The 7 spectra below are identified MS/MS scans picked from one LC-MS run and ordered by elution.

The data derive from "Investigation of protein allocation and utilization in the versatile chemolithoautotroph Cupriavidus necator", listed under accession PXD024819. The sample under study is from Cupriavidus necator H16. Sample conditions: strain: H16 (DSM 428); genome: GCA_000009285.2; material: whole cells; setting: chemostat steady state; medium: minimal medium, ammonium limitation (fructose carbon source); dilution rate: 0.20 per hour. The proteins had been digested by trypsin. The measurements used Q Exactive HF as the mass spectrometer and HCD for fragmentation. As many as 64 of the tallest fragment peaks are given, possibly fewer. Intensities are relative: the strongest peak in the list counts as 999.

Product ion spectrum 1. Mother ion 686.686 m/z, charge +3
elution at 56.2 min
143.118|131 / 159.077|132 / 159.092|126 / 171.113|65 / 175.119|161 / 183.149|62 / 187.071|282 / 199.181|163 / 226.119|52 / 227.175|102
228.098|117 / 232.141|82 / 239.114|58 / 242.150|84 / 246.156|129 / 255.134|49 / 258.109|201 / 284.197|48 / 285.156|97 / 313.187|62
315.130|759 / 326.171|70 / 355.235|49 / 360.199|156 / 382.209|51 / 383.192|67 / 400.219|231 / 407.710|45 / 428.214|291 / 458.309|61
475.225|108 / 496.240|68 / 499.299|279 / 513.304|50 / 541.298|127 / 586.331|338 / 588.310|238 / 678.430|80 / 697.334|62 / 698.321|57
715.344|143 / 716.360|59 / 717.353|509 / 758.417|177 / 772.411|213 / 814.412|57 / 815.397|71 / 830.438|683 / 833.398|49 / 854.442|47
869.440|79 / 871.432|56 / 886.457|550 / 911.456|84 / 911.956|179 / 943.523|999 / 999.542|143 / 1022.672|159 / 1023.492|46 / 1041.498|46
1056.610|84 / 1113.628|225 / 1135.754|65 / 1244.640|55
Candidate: QGVIDMAVGSTINWSPQVR
Assignment confidence: confident
Modified residues: none | Calculated mass: 2057.0364 Da | Cleavages seen: 10 of 18 | Source protein: DctP family TRAP transporter solute-binding subunit (H16_A1328, Q0KC03) | Neutral mass: 2057.036 Da
Peak annotations:
143.118|131 "n/a" / 159.077|132 "n/a" / 159.092|126 "imm(W)" / 171.113|65 "n/a" / 175.119|161 "y(1)" / 183.149|62 "n/a" / 187.071|282 "n/a" / 199.181|163 "n/a" / 226.119|52 "n/a" / 227.175|102 "n/a"
228.098|117 "n/a" / 232.141|82 "n/a" / 239.114|58 "n/a" / 242.150|84 "n/a" / 246.156|129 "n/a" / 255.134|49 "n/a" / 258.109|201 "n/a" / 284.197|48 "n/a" / 285.156|97 "b(3)" / 313.187|62 "n/a"
315.130|759 "n/a" / 326.171|70 "n/a" / 355.235|49 "n/a" / 360.199|156 "n/a" / 382.209|51 "n/a" / 383.192|67 "n/a" / 400.219|231 "n/a" / 407.710|45 "n/a" / 428.214|291 "n/a" / 458.309|61 "n/a"
475.225|108 "n/a" / 496.240|68 "b(5)-17" / 499.299|279 "y(4)" / 513.304|50 "n/a" / 541.298|127 "n/a" / 586.331|338 "y(5)" / 588.310|238 "n/a" / 678.430|80 "n/a" / 697.334|62 "b(7)-18" / 698.321|57 "b(7)-17"
715.344|143 "b(7)" / 716.360|59 "n/a" / 717.353|509 "n/a" / 758.417|177 "n/a" / 772.411|213 "y(6)" / 814.412|57 "b(8)" / 815.397|71 "n/a" / 830.438|683 "n/a" / 833.398|49 "n/a" / 854.442|47 "n/a"
869.440|79 "n/a" / 871.432|56 "b(9)" / 886.457|550 "y(7)" / 911.456|84 "n/a" / 911.956|179 "n/a" / 943.523|999 "n/a" / 999.542|143 "y(8)" / 1022.672|159 "n/a" / 1023.492|46 "n/a" / 1041.498|46 "b(11)-18"
1056.610|84 "n/a" / 1113.628|225 "n/a" / 1135.754|65 "n/a" / 1244.640|55 "y(11)"

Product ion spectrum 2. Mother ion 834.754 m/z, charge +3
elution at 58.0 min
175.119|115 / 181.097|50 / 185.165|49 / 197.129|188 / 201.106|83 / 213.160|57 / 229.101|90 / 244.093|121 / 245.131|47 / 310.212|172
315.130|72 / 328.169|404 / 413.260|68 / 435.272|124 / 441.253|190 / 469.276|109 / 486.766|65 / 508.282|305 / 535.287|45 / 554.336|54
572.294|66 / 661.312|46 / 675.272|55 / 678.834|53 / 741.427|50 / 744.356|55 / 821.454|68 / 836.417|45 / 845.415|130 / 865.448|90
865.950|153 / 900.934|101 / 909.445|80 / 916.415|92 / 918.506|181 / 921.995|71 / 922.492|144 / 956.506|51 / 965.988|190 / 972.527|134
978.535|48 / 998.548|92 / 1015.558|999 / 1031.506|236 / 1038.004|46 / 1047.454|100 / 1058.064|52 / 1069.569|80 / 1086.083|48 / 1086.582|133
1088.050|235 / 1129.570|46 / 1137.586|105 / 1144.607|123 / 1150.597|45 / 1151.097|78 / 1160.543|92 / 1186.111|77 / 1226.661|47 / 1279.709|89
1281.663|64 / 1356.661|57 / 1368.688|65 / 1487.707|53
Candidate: MPVLMLQGTYSHEPPGTLDLFR
Assignment confidence: confident
Modified residues: none | Calculated mass: 2501.2447 Da | Cleavages seen: 15 of 21 | Source protein: Metallophosphatase family protein (PHG291, Q7WX51) | Neutral mass: 2501.240 Da
Peak annotations:
175.119|115 "y(1)" / 181.097|50 "n/a" / 185.165|49 "int VL-28" / 197.129|188 "int PV" / 201.106|83 "a(2)" / 213.160|57 "int VL" / 229.101|90 "b(2)" / 244.093|121 "n/a" / 245.131|47 "int LM" / 310.212|172 "int PVL"
315.130|72 "n/a" / 328.169|404 "b(3)" / 413.260|68 "a(4)" / 435.272|124 "y(3)" / 441.253|190 "b(4)" / 469.276|109 "n/a" / 486.766|65 "n/a" / 508.282|305 "y(9)^2" / 535.287|45 "n/a" / 554.336|54 "int PVLML"
572.294|66 "b(5)" / 661.312|46 "n/a" / 675.272|55 "n/a" / 678.834|53 "n/a" / 741.427|50 "n/a" / 744.356|55 "b(13)^2" / 821.454|68 "y(7)" / 836.417|45 "y(15)-18^2" / 845.415|130 "y(15)^2" / 865.448|90 "n/a"
865.950|153 "n/a" / 900.934|101 "y(16)-17^2" / 909.445|80 "y(16)^2" / 916.415|92 "n/a" / 918.506|181 "y(8)" / 921.995|71 "n/a" / 922.492|144 "n/a" / 956.506|51 "n/a" / 965.988|190 "y(17)^2" / 972.527|134 "n/a"
978.535|48 "n/a" / 998.548|92 "n/a" / 1015.558|999 "y(9)" / 1031.506|236 "y(18)^2" / 1038.004|46 "n/a" / 1047.454|100 "n/a" / 1058.064|52 "n/a" / 1069.569|80 "n/a" / 1086.083|48 "n/a" / 1086.582|133 "n/a"
1088.050|235 "y(19)^2" / 1129.570|46 "n/a" / 1137.586|105 "y(20)^2" / 1144.607|123 "y(10)" / 1150.597|45 "n/a" / 1151.097|78 "n/a" / 1160.543|92 "n/a" / 1186.111|77 "y(21)^2" / 1226.661|47 "n/a" / 1279.709|89 "n/a"
1281.663|64 "y(11)" / 1356.661|57 "n/a" / 1368.688|65 "y(12)" / 1487.707|53 "b(13)"

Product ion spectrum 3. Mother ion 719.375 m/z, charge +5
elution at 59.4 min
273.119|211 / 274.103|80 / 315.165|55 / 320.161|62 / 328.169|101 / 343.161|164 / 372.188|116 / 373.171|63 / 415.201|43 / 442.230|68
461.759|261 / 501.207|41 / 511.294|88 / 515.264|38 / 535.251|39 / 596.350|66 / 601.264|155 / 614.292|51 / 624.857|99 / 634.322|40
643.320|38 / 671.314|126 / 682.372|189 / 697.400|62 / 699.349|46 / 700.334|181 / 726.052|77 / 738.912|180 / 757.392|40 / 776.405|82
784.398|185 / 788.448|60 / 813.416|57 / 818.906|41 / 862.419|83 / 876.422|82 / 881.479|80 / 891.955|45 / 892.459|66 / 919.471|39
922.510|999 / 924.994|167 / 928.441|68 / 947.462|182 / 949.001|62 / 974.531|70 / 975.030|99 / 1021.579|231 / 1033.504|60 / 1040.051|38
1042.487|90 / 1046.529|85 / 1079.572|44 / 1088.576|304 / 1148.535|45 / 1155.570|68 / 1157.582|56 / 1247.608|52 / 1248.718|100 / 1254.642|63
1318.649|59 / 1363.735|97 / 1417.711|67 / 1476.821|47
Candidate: AVAADGWLYVSGQVPMVSGEVIDGGIVPQTHQAIK
Assignment confidence: confident
Modified residues: none | Calculated mass: 3591.8396 Da | Cleavages seen: 18 of 34 | Source protein: Endoribonuclease (H16_B1208, Q0K1X6) | Neutral mass: 3591.839 Da
Peak annotations:
273.119|211 "int SGQ" / 274.103|80 "int SGE" / 315.165|55 "n/a" / 320.161|62 "n/a" / 328.169|101 "int VPM" / 343.161|164 "int IDGG" / 372.188|116 "int VSGQ" / 373.171|63 "int VSGE" / 415.201|43 "int PMVS" / 442.230|68 "n/a"
461.759|261 "y(8)^2" / 501.207|41 "n/a" / 511.294|88 "y(9)^2" / 515.264|38 "n/a" / 535.251|39 "n/a" / 596.350|66 "y(5)" / 601.264|155 "int PMVSGE" / 614.292|51 "n/a" / 624.857|99 "y(12)^2" / 634.322|40 "n/a"
643.320|38 "a(7)" / 671.314|126 "b(7)" / 682.372|189 "y(13)^2" / 697.400|62 "y(6)" / 699.349|46 "n/a" / 700.334|181 "n/a" / 726.052|77 "y(21)^3" / 738.912|180 "y(14)^2" / 757.392|40 "n/a" / 776.405|82 "n/a"
784.398|185 "b(8)" / 788.448|60 "y(15)^2" / 813.416|57 "n/a" / 818.906|41 "n/a" / 862.419|83 "n/a" / 876.422|82 "n/a" / 881.479|80 "y(17)^2" / 891.955|45 "n/a" / 892.459|66 "n/a" / 919.471|39 "a(9)"
922.510|999 "y(8)" / 924.994|167 "y(18)^2" / 928.441|68 "n/a" / 947.462|182 "b(9)" / 949.001|62 "n/a" / 974.531|70 "y(19)^2" / 975.030|99 "y(19)^2+i" / 1021.579|231 "y(9)" / 1033.504|60 "n/a" / 1040.051|38 "y(20)^2"
1042.487|90 "n/a" / 1046.529|85 "b(10)" / 1079.572|44 "y(21)-18^2" / 1088.576|304 "y(21)^2" / 1148.535|45 "n/a" / 1155.570|68 "n/a" / 1157.582|56 "n/a" / 1247.608|52 "n/a" / 1248.718|100 "n/a" / 1254.642|63 "n/a"
1318.649|59 "b(13)" / 1363.735|97 "y(13)" / 1417.711|67 "b(14)" / 1476.821|47 "y(14)"

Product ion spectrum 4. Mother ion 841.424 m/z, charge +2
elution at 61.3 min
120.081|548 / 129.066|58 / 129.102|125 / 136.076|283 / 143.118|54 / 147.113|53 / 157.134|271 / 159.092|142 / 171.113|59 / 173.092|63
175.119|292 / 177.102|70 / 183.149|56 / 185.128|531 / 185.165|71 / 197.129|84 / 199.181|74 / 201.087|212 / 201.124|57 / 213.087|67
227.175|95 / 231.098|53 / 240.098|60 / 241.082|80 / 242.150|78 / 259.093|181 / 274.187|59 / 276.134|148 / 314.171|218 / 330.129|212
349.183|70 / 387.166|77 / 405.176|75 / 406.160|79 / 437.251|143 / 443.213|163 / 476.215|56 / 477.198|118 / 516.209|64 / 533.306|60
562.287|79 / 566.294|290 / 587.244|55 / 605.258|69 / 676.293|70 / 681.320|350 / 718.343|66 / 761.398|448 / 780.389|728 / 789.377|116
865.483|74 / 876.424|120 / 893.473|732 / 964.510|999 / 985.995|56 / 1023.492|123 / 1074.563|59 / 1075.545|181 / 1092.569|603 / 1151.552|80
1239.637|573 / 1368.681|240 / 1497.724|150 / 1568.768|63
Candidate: IAEEFQAIVDEYVR
Assignment confidence: confident
Modified residues: none | Calculated mass: 1680.8359 Da | Cleavages seen: 13 of 13 | Source protein: 4-hydroxy-3-methylbut-2-en-1-yl diphosphate synthase (flavodoxin) (ispG, Q0K962) | Neutral mass: 1680.833 Da
Peak annotations:
120.081|548 "imm(F)" / 129.066|58 "n/a" / 129.102|125 "n/a" / 136.076|283 "imm(Y)" / 143.118|54 "n/a" / 147.113|53 "n/a" / 157.134|271 "a(2)" / 159.092|142 "n/a" / 171.113|59 "n/a" / 173.092|63 "int AE-28"
175.119|292 "y(1)" / 177.102|70 "n/a" / 183.149|56 "n/a" / 185.128|531 "b(2)" / 185.165|71 "n/a" / 197.129|84 "n/a" / 199.181|74 "n/a" / 201.087|212 "int AE" / 201.124|57 "n/a" / 213.087|67 "n/a"
227.175|95 "n/a" / 231.098|53 "int EE-28" / 240.098|60 "n/a" / 241.082|80 "int EE-18" / 242.150|78 "n/a" / 259.093|181 "int EE" / 274.187|59 "y(2)" / 276.134|148 "int FQ" / 314.171|218 "b(3)" / 330.129|212 "int AEE"
349.183|70 "n/a" / 387.166|77 "int EFQ-18" / 405.176|75 "int EFQ" / 406.160|79 "int EEF" / 437.251|143 "y(3)" / 443.213|163 "b(4)" / 476.215|56 "int EFQA" / 477.198|118 "int AEEF" / 516.209|64 "n/a" / 533.306|60 "n/a"
562.287|79 "n/a" / 566.294|290 "y(4)" / 587.244|55 "n/a" / 605.258|69 "n/a" / 676.293|70 "n/a" / 681.320|350 "y(5)" / 718.343|66 "b(6)" / 761.398|448 "n/a" / 780.389|728 "y(6)" / 789.377|116 "b(7)"
865.483|74 "n/a" / 876.424|120 "n/a" / 893.473|732 "y(7)" / 964.510|999 "y(8)" / 985.995|56 "n/a" / 1023.492|123 "n/a" / 1074.563|59 "y(9)-18" / 1075.545|181 "y(9)-17" / 1092.569|603 "y(9)" / 1151.552|80 "n/a"
1239.637|573 "y(10)" / 1368.681|240 "y(11)" / 1497.724|150 "y(12)" / 1568.768|63 "y(13)"

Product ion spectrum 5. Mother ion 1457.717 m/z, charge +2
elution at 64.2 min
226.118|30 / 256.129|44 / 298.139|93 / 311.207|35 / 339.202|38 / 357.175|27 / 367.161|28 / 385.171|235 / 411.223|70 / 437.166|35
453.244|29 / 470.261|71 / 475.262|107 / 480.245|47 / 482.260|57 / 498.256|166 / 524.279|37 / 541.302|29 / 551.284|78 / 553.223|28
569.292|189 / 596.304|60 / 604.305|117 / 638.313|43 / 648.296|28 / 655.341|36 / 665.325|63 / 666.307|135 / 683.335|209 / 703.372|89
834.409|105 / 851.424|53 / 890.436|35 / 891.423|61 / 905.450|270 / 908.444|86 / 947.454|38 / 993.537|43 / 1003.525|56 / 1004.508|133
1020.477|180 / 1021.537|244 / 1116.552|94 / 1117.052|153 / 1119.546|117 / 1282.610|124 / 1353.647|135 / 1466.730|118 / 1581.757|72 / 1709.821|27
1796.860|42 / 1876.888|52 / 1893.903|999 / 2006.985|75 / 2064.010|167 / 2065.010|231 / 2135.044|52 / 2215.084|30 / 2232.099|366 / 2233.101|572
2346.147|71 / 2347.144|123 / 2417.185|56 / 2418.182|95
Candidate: SPAEIANPAGLPSQDIAYVDAMVESNVR
Assignment confidence: confident
Modified residues: none | Calculated mass: 2913.4178 Da | Cleavages seen: 22 of 27 | Source protein: NAD-reducing hydrogenase HoxS subunit alpha (hoxF, P22317) | Neutral mass: 2913.419 Da
Peak annotations:
226.118|30 "int PAG" / 256.129|44 "b(3)" / 298.139|93 "int PAE" / 311.207|35 "n/a" / 339.202|38 "int PAGL" / 357.175|27 "a(4)" / 367.161|28 "b(4)-18" / 385.171|235 "b(4)" / 411.223|70 "int PAEI" / 437.166|35 "n/a"
453.244|29 "n/a" / 470.261|71 "a(5)" / 475.262|107 "y(4)" / 480.245|47 "b(5)-18" / 482.260|57 "int PAEIA" / 498.256|166 "b(5)" / 524.279|37 "n/a" / 541.302|29 "a(6)" / 551.284|78 "b(6)-18" / 553.223|28 "n/a"
569.292|189 "b(6)" / 596.304|60 "int PAEIAN" / 604.305|117 "y(5)" / 638.313|43 "n/a" / 648.296|28 "n/a" / 655.341|36 "a(7)" / 665.325|63 "b(7)-18" / 666.307|135 "b(7)-17" / 683.335|209 "b(7)" / 703.372|89 "y(6)"
834.409|105 "y(7)" / 851.424|53 "b(9)" / 890.436|35 "b(10)-18" / 891.423|61 "b(10)-17" / 905.450|270 "y(8)" / 908.444|86 "b(10)" / 947.454|38 "y(17)^2" / 993.537|43 "a(11)" / 1003.525|56 "b(11)-18" / 1004.508|133 "b(11)-17"
1020.477|180 "y(9)" / 1021.537|244 "b(11)" / 1116.552|94 "y(21)^2" / 1117.052|153 "y(21)^2+i" / 1119.546|117 "y(10)" / 1282.610|124 "y(11)" / 1353.647|135 "y(12)" / 1466.730|118 "y(13)" / 1581.757|72 "y(14)" / 1709.821|27 "y(15)"
1796.860|42 "y(16)" / 1876.888|52 "y(17)-17" / 1893.903|999 "y(17)" / 2006.985|75 "y(18)" / 2064.010|167 "y(19)" / 2065.010|231 "y(19)+i" / 2135.044|52 "y(20)" / 2215.084|30 "y(21)-17" / 2232.099|366 "y(21)" / 2233.101|572 "y(21)+i"
2346.147|71 "y(22)" / 2347.144|123 "y(22)+i" / 2417.185|56 "y(23)" / 2418.182|95 "y(23)+i"

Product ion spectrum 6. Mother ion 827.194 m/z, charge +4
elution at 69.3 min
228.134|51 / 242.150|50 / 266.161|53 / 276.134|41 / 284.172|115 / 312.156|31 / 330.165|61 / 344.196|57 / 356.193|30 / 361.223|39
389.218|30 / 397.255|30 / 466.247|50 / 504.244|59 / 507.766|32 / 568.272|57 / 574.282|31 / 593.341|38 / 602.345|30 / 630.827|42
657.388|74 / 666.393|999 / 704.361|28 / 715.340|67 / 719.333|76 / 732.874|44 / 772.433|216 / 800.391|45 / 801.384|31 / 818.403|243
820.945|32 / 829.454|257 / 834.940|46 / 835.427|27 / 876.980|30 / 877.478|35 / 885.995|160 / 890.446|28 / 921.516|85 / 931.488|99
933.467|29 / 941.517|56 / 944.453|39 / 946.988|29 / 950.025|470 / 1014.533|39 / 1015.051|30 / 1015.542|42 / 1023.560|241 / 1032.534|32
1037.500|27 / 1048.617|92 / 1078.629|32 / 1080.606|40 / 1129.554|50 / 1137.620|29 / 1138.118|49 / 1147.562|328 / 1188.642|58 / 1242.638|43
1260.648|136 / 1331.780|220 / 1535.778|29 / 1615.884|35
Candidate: LGAFDSQVLTDLFGAINPDPRPAGLETLLHK
Assignment confidence: confident
Modified residues: none | Calculated mass: 3304.7456 Da | Cleavages seen: 18 of 30 | Source protein: Type VI secretion protein (PHG365, Q7WWX7) | Neutral mass: 3304.747 Da
Peak annotations:
228.134|51 "int QV" / 242.150|50 "b(3)" / 266.161|53 "y(2)-18" / 276.134|41 "int GAF" / 284.172|115 "y(2)" / 312.156|31 "int LTD-18" / 330.165|61 "int LTD" / 344.196|57 "n/a" / 356.193|30 "int GAIN" / 361.223|39 "a(4)"
389.218|30 "b(4)" / 397.255|30 "y(3)" / 466.247|50 "n/a" / 504.244|59 "b(5)" / 507.766|32 "n/a" / 568.272|57 "n/a" / 574.282|31 "n/a" / 593.341|38 "n/a" / 602.345|30 "n/a" / 630.827|42 "n/a"
657.388|74 "y(12)-18^2" / 666.393|999 "y(12)^2" / 704.361|28 "n/a" / 715.340|67 "n/a" / 719.333|76 "b(7)" / 732.874|44 "n/a" / 772.433|216 "y(14)^2" / 800.391|45 "b(8)-18" / 801.384|31 "b(8)-17" / 818.403|243 "b(8)"
820.945|32 "y(15)-17^2" / 829.454|257 "y(15)^2" / 834.940|46 "n/a" / 835.427|27 "n/a" / 876.980|30 "n/a" / 877.478|35 "y(16)-17^2" / 885.995|160 "y(16)^2" / 890.446|28 "n/a" / 921.516|85 "y(17)^2" / 931.488|99 "b(9)"
933.467|29 "n/a" / 941.517|56 "y(18)-17^2" / 944.453|39 "n/a" / 946.988|29 "n/a" / 950.025|470 "y(18)^2" / 1014.533|39 "b(10)-18" / 1015.051|30 "y(19)-17^2" / 1015.542|42 "b(10)-18+i" / 1023.560|241 "y(19)^2" / 1032.534|32 "b(10)"
1037.500|27 "n/a" / 1048.617|92 "n/a" / 1078.629|32 "y(10)" / 1080.606|40 "n/a" / 1129.554|50 "b(11)-18" / 1137.620|29 "y(21)^2" / 1138.118|49 "y(21)^2+i" / 1147.562|328 "b(11)" / 1188.642|58 "n/a" / 1242.638|43 "b(12)-18"
1260.648|136 "b(12)" / 1331.780|220 "y(12)" / 1535.778|29 "b(15)" / 1615.884|35 "n/a"

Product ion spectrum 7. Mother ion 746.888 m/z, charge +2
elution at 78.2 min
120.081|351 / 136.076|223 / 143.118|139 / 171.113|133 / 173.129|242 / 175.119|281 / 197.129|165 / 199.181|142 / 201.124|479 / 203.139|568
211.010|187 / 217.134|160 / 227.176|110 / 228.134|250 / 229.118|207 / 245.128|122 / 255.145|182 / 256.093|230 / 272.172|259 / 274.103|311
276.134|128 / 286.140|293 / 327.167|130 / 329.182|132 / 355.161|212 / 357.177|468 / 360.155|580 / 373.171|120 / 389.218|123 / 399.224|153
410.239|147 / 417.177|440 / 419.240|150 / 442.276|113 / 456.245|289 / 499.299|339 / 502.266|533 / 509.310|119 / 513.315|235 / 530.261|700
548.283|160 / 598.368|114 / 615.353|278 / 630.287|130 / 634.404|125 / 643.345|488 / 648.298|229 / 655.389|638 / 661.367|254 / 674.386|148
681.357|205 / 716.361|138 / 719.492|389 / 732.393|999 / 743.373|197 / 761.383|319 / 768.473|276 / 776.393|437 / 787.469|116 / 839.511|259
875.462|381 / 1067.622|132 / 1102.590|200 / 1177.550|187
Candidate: GDTVQFIPFDGLLA
Assignment confidence: fairly confident
Modified residues: none | Calculated mass: 1491.7609 Da | Cleavages seen: 6 of 13 | Neutral mass: 1491.761 Da
Peak annotations:
120.081|351 "imm(F)" / 136.076|223 "n/a" / 143.118|139 "n/a" / 171.113|133 "n/a" / 173.129|242 "n/a" / 175.119|281 "n/a" / 197.129|165 "n/a" / 199.181|142 "n/a" / 201.124|479 "n/a" / 203.139|568 "y(2)"
211.010|187 "n/a" / 217.134|160 "n/a" / 227.176|110 "n/a" / 228.134|250 "n/a" / 229.118|207 "n/a" / 245.128|122 "n/a" / 255.145|182 "n/a" / 256.093|230 "b(3)-18" / 272.172|259 "n/a" / 274.103|311 "b(3)"
276.134|128 "n/a" / 286.140|293 "int DGL" / 327.167|130 "n/a" / 329.182|132 "int TVQ" / 355.161|212 "b(4)-18" / 357.177|468 "n/a" / 360.155|580 "int PFD" / 373.171|120 "b(4)" / 389.218|123 "int QFI" / 399.224|153 "int DGLL"
410.239|147 "n/a" / 417.177|440 "int PFDG" / 419.240|150 "n/a" / 442.276|113 "n/a" / 456.245|289 "n/a" / 499.299|339 "n/a" / 502.266|533 "n/a" / 509.310|119 "n/a" / 513.315|235 "n/a" / 530.261|700 "int PFDGL"
548.283|160 "n/a" / 598.368|114 "n/a" / 615.353|278 "n/a" / 630.287|130 "b(6)-18" / 634.404|125 "n/a" / 643.345|488 "int PFDGLL" / 648.298|229 "b(6)" / 655.389|638 "n/a" / 661.367|254 "n/a" / 674.386|148 "n/a"
681.357|205 "n/a" / 716.361|138 "n/a" / 719.492|389 "n/a" / 732.393|999 "y(7)" / 743.373|197 "b(7)-18" / 761.383|319 "b(7)" / 768.473|276 "n/a" / 776.393|437 "n/a" / 787.469|116 "n/a" / 839.511|259 "n/a"
875.462|381 "n/a" / 1067.622|132 "n/a" / 1102.590|200 "y(10)-18" / 1177.550|187 "b(11)"